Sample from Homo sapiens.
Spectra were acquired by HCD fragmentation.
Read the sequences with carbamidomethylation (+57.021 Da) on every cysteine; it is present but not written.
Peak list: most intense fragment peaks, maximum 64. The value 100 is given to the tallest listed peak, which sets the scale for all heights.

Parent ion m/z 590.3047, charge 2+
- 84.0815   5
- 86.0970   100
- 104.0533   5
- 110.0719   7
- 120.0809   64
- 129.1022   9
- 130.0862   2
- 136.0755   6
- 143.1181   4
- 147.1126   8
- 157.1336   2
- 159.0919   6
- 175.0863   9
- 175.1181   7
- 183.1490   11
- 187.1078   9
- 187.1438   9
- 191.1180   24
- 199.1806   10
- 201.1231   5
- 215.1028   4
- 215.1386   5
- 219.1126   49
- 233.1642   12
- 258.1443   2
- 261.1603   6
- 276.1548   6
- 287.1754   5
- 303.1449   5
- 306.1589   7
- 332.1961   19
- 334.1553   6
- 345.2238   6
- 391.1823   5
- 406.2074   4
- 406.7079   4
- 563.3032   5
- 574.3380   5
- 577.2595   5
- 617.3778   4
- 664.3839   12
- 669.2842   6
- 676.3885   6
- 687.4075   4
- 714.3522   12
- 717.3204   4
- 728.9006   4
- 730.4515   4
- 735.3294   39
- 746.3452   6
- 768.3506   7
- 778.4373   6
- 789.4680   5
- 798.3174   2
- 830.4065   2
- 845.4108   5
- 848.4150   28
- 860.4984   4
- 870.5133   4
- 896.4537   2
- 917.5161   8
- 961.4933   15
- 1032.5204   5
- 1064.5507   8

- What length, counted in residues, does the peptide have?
  10 residues long.

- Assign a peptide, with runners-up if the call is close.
  FALLGTWDEK (prob. 99%)

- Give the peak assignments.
  86.0970: Imm-L/I
120.0809: Imm-F
219.1126: b2
735.3294: y6
848.4150: y7
191.1180: a2
332.1961: b3
961.4933: y8
129.1022: y1-H2O
147.1126: y1
276.1548: y2
159.0919: Imm-W
577.2595: y4
84.0815: Imm-K-NH3
391.1823: y3
717.3204: y6-H2O
130.0862: y1-NH3
258.1443: y2-H2O
830.4065: y7-H2O

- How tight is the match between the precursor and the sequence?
  The m/z should be 590.3059 in theory, so the error is -2.0 ppm.

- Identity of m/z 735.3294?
  At m/z 735.3294: y6, corresponding to the last 6 residues (GTWDEK), charge 1+.